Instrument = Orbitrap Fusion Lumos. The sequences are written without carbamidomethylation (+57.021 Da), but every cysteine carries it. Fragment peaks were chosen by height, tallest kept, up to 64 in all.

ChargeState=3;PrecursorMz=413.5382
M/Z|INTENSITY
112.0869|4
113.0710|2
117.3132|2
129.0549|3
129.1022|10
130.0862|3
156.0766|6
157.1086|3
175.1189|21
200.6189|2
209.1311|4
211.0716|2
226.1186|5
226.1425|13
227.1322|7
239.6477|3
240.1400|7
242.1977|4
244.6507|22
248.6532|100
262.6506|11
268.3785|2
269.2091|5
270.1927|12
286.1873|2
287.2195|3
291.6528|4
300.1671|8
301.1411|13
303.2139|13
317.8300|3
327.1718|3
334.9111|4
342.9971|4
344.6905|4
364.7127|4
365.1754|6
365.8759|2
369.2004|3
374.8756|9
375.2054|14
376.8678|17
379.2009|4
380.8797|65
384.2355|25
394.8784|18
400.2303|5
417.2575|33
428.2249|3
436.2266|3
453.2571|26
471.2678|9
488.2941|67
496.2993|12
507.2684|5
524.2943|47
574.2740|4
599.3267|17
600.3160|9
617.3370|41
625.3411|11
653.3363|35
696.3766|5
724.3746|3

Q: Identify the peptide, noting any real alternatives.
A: RLNS(ph)AEANKR, 0.99

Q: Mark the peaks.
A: imm(R-NH3) 112.0869, y1-H2O 157.1086, y1 175.1189, y3-NH3++ 200.6189, y3++ 209.1311, b4-H3PO4++ 227.1322, a2 242.1977, y4++ 244.6507, b5-H3PO4++ 262.6506, b2 270.1927, y2-NH3 286.1873, y5-H2O++ 300.1671, y2 303.2139, b6-H3PO4++ 327.1718, y6++ 344.6905, y7-H3PO4++ 379.2009, prec-H3PO4+++ 380.8797, b3 384.2355, y3-NH3 400.2303, y3 417.2575, y8-H3PO4++ 436.2266, b4-H3PO4 453.2571, y4-NH3 471.2678, y4 488.2941, b5-H3PO4 524.2943, y5-H2O 599.3267, y5-NH3 600.3160, y5 617.3370, b6-H3PO4 653.3363, b7-H3PO4 724.3746

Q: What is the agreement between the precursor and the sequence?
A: The m/z should be 413.5382 in theory, so the error is -0.1 ppm.

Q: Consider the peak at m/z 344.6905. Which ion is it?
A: The signal at m/z 344.6905 is annotated y6++: the last 6 residues (AEANKR), charge 2+.